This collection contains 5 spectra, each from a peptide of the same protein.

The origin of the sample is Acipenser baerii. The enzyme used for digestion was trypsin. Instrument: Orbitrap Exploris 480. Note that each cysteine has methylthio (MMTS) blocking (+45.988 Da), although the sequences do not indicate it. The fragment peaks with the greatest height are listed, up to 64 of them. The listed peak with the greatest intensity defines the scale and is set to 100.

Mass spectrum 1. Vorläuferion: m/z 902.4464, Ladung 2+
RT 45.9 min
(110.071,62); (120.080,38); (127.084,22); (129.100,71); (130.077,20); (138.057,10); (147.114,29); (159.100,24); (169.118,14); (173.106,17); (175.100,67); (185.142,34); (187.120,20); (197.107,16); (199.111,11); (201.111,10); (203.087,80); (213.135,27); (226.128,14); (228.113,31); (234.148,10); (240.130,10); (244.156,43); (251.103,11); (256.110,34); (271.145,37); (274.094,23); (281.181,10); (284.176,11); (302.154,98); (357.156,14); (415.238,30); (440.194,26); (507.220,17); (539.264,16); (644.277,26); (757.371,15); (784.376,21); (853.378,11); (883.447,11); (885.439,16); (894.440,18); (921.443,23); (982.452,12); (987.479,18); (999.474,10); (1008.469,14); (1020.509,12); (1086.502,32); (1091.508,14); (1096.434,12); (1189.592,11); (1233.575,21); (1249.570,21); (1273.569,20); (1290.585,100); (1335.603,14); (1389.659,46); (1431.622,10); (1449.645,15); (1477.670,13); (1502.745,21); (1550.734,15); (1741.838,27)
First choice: AMVLVGFSQNLHHSTY
Chance of being right: 0.99
Ions assigned:
507.220: y4+
644.277: y5+
757.371: y6+
999.474: y8+
1086.502: y9+
1233.575: y10+
1290.585: y11+
1389.659: y12+
1502.745: y13+
203.087: b2+
302.154: b3+
415.238: b4+
853.378: y7-H2O+
982.452: y8-NH3+
1273.569: y11-NH3+
110.071: imm. H
120.080: imm. F

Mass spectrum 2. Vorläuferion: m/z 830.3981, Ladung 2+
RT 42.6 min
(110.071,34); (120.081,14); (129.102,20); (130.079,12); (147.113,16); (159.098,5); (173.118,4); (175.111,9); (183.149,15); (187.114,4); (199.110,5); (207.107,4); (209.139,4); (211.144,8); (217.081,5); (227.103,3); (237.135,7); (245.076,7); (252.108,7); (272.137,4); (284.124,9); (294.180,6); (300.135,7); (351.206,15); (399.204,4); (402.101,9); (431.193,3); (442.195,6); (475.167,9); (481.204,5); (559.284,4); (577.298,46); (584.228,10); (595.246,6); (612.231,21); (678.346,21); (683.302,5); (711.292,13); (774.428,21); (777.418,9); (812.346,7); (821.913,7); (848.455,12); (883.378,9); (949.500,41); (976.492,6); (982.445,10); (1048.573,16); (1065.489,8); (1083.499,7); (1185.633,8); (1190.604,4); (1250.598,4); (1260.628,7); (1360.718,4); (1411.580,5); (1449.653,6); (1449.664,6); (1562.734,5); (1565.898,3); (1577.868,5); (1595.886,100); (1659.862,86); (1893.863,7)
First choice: PICDHVTAVTPEGFK
Chance of being right: 0.99
Ions assigned:
147.113: y1+
294.180: y2+
351.206: y3+
577.298: y5+
678.346: y6+
777.418: y7+
848.455: y8+
949.500: y9+
1048.573: y10+
1185.633: y11+
1449.653: y13+
1562.734: y14+
211.144: b2+
475.167: b4+
612.231: b5+
711.292: b6+
812.346: b7+
883.378: b8+
442.195: b8++
982.445: b9+
1083.499: b10+
129.102: y1-H2O+
559.284: y5-H2O+
1065.489: b10-H2O+
183.149: a2+
683.302: a6+
199.110: internal TP
209.139: internal HV-CO
227.103: internal PE
237.135: internal HV
284.124: internal PEG
431.193: internal PEGF
110.071: imm. H
120.081: imm. F

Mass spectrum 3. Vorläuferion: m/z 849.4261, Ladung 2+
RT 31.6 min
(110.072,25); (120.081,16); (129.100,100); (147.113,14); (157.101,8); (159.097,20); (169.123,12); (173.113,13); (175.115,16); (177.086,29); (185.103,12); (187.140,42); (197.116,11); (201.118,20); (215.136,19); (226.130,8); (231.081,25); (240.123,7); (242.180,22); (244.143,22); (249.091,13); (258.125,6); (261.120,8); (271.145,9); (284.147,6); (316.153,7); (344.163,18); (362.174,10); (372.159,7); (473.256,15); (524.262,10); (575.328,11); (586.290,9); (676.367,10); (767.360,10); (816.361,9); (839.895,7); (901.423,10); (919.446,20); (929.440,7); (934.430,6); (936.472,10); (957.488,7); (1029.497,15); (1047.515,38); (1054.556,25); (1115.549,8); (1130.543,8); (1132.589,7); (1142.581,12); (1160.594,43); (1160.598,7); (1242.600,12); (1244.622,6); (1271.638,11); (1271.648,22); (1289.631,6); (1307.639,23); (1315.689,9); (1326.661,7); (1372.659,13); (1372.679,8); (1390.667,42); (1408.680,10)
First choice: LKTTMTNEQLM(ox)TISA
Chance of being right: 0.99
Ions assigned:
177.086: y2+
575.328: b5+
676.367: b6+
919.446: b8+
1047.515: b9+
524.262: b9++
1160.598: b10+
1307.639: b11+
1408.680: b12+
1029.497: b9-H2O+
1142.581: b10-H2O+
1289.631: b11-H2O+
1390.667: b12-H2O+
344.163: internal LM(ox)T-H2O
362.174: internal LM(ox)T

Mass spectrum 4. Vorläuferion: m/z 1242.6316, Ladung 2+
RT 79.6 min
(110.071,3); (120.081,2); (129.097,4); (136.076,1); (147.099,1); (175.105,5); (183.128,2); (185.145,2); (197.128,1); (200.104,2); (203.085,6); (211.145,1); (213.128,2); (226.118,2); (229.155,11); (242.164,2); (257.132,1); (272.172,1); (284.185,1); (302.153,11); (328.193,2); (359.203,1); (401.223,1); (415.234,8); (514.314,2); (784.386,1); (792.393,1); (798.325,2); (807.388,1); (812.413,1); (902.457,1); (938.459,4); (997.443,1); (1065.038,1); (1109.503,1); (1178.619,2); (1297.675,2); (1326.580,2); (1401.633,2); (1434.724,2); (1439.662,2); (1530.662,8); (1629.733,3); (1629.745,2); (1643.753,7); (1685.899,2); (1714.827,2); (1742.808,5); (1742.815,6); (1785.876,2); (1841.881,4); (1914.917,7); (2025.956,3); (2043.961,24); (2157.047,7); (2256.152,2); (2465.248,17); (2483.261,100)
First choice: AMVLVGFSQNLHHSTYEELVPL
Chance of being right: 0.99
Ions assigned:
229.155: y2+
203.085: b2+
302.153: b3+
415.234: b4+
1297.675: b12+
1434.724: b13+
1785.876: b16+
1914.917: b17+
2043.961: b18+
2157.047: b19+
211.145: y2-H2O+
2025.956: b18-H2O+
110.071: imm. H
120.081: imm. F
136.076: imm. Y

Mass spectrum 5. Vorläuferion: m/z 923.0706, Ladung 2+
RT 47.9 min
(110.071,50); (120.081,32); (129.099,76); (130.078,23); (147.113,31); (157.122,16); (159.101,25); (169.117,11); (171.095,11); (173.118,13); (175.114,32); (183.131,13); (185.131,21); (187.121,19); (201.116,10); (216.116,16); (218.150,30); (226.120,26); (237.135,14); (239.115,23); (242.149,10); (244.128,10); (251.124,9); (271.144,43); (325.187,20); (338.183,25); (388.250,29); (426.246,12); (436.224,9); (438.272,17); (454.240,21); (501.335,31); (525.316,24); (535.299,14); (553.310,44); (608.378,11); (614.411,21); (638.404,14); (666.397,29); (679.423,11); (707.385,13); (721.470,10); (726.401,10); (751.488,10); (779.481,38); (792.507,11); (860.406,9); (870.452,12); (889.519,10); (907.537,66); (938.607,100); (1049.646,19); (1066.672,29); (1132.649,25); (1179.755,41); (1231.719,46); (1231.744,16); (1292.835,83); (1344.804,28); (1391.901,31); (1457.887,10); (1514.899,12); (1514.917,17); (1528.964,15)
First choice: SKTHVLLQPQVILGIAK
Chance of being right: 0.99
Ions assigned:
147.113: y1+
218.150: y2+
501.335: y5+
938.607: y9+
1066.672: y10+
1179.755: y11+
1292.835: y12+
1391.901: y13+
1528.964: y14+
454.240: b4+
553.310: b5+
666.397: b6+
779.481: b7+
907.537: b8+
1132.649: b10+
1231.719: b11+
1344.804: b12+
1457.887: b13+
1514.899: b14+
1049.646: y10-NH3+
525.316: y10-NH3++
638.404: y12-NH3++
535.299: b5-H2O+
889.519: b8-H2O+
426.246: a4+
751.488: a7+
185.131: internal IA
226.120: internal QP
237.135: internal HV
239.115: internal TH
242.149: internal LQ
325.187: internal PQV
338.183: internal THV
438.272: internal PQVI
608.378: internal PQVILG
110.071: imm. H

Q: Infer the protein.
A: Serum albumin 2-like (alb2, A0AAD8GI69, Acipenser oxyrinchus).

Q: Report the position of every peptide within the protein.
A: PICDHVTAVTPEGFK (32-46), AMVLVGFSQNLHHSTY (47-62), AMVLVGFSQNLHHSTYEELVPL (47-68), SKTHVLLQPQVILGIAK (168-184), LKTTMTNEQLMTISA (562-576).

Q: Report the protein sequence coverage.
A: Of 612 residues, they cover 69 (11%).